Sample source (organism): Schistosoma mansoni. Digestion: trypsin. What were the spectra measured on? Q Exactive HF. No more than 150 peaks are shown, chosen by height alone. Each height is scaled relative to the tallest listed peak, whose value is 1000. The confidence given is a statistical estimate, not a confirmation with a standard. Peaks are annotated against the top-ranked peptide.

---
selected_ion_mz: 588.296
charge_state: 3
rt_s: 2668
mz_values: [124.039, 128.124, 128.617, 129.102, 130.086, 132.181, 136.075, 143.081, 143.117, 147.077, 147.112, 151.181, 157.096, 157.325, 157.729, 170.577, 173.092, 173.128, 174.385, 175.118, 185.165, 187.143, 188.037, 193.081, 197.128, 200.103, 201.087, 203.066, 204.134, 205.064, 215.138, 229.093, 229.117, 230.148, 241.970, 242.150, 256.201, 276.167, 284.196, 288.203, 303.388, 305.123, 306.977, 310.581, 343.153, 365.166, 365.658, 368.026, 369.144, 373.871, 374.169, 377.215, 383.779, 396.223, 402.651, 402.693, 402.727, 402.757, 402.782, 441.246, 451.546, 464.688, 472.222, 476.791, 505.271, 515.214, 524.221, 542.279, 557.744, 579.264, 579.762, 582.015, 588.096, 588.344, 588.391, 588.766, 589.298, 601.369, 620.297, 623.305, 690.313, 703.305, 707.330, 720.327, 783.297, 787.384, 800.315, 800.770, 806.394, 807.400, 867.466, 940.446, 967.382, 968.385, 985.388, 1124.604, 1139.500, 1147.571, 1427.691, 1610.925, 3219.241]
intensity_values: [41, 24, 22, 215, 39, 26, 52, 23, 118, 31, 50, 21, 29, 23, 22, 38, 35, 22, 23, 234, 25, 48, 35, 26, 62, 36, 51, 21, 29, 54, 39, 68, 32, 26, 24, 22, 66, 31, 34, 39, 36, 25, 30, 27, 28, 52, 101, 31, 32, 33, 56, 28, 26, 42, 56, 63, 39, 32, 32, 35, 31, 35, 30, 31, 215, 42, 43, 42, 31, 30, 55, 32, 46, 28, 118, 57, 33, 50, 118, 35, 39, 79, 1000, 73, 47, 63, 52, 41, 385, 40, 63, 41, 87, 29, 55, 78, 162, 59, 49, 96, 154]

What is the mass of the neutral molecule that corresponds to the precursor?
Evaluating 3 × (m/z − 1.00728) gives 1761.866 Da.

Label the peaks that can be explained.
* 175.118 = y1
* 205.064 = b2
* 229.093 = int GGN
* 276.167 = y2
* 377.215 = y3
* 505.271 = y4
* 620.297 = y5
* 707.330 = y6
* 806.394 = y7
* 807.400 = y7 iso1
* 940.446 = b10-NH3
* 1147.571 = y11

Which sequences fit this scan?
GM[Oxidation]AQLVGGNLVSDQTTR [near certain, 99%]
Probably mixed in: AAVPSGASTGVHEALELR [z=3] - b2 143.081, b3 242.150, y2 288.203, y5 601.369, y7 867.466, y10 1124.604